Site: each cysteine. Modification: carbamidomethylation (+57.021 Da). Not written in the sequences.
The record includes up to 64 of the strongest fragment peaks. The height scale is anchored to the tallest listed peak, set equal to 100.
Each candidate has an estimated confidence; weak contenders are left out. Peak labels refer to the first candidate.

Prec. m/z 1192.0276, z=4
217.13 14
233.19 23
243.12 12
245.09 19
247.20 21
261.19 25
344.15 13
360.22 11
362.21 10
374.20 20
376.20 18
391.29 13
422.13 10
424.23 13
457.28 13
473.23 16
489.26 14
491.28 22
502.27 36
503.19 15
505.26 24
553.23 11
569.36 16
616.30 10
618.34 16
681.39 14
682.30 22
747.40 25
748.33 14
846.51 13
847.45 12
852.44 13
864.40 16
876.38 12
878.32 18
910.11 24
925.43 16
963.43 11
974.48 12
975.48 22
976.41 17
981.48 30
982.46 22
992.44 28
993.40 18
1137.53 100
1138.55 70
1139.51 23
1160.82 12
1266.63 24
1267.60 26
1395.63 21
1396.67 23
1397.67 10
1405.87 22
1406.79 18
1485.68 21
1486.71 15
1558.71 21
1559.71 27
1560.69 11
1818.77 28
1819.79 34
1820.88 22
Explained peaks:
m/z 247.20: b2
m/z 360.22: b3
m/z 489.26: b4
m/z 491.28: b8++
m/z 569.36: y9++
m/z 681.39: y5
m/z 852.44: b7
m/z 910.11: y14++
m/z 925.43: y7
m/z 963.43: b8-H2O
m/z 981.48: b8
m/z 982.46: b8 M+1
m/z 1137.53: y9
m/z 1138.55: y9 M+1
m/z 1160.82: y18++
m/z 1266.63: y10
m/z 1395.63: y11
m/z 1396.67: y22-H2O++
m/z 1405.87: y22++
m/z 1485.68: b12
m/z 1486.71: b12 M+1
m/z 1558.71: y12
m/z 1818.77: y14
m/z 1819.79: y14 M+1
Top hit: VFIESFEEPYDELEVEPYTEPFEQPYYEEPDEDYEEIK
Assignment confidence: 0.90
Also possible: none
Modified residues: none
Elemental formula: C220H298N40O79
Backbone bonds with an ion: 15 of 37
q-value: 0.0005
Protein: Titin (TTN, Q8WZ42)
Position in protein: 9995-10032
Taxon: Homo sapiens
Observed mass: 4764.081 Da
Residues whose order the peaks leave open: V1-F2, S5-E7, P9-E12, L13-E16, P17-E20, P21-Q24, P25-Y26, P30-D31, E32-D33, Y34-K38

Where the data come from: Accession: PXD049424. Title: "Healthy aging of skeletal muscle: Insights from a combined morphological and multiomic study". Source species: Homo sapiens. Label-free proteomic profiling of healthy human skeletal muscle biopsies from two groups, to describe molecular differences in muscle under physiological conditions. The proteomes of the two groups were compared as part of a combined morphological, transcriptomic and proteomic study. Sample details: material: skeletal muscle biopsy; clinical group: healthy (no neuromuscular disorder); extract: whole tissue protein lysate, tryptic digest. Proteins were cut into peptides with trypsin. Measured on Orbitrap Fusion Lumos (HCD). MS2 resolution: low (0.5 m/z tolerance).